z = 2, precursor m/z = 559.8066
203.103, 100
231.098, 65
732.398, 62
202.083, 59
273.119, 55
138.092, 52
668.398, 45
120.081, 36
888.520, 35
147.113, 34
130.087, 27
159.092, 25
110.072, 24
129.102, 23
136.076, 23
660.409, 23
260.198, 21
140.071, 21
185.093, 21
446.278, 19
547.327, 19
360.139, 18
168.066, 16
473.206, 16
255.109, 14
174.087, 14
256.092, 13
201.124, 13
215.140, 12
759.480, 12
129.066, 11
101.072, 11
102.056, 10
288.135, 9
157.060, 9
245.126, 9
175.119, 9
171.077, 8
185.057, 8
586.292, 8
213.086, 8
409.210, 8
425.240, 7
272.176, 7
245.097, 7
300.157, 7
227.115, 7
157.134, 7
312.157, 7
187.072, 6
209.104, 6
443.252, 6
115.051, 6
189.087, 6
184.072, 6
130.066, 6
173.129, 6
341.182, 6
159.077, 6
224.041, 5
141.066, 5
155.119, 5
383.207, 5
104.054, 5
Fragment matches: {"147.113": "y1 +K", "260.198": "y2 +I", "446.278": "y3 +W", "547.327": "y4 +T", "660.409": "y5 +L", "759.480": "y6 +V", "888.520": "y7 +E", "231.098": "b2 +TE", "360.139": "b3 +E", "129.102": "y1-H2O", "130.087": "y1-NH3", "213.086": "b2-H2O", "203.103": "a2", "443.252": "internal-EVLT", "102.056": "imm E", "159.092": "imm W"}
Peptide candidates:
1) TEEVLTWIK | high
Mods: none | Chemical formula: C52H83N11O16 | Intensity explained: 39% | Source protein: Intracellular iron chaperone frataxin (fra, Q797E6) | Order not shown by the fragments: T1-E2

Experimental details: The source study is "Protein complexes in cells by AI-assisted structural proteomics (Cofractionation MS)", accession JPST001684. The sample derives from Bacillus subtilis subsp. subtilis str. 168. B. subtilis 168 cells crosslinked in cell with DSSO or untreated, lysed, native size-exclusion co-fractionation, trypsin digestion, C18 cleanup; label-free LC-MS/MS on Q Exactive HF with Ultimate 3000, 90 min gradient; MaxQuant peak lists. Sample conditions: strain: 168. The protease here was trypsin.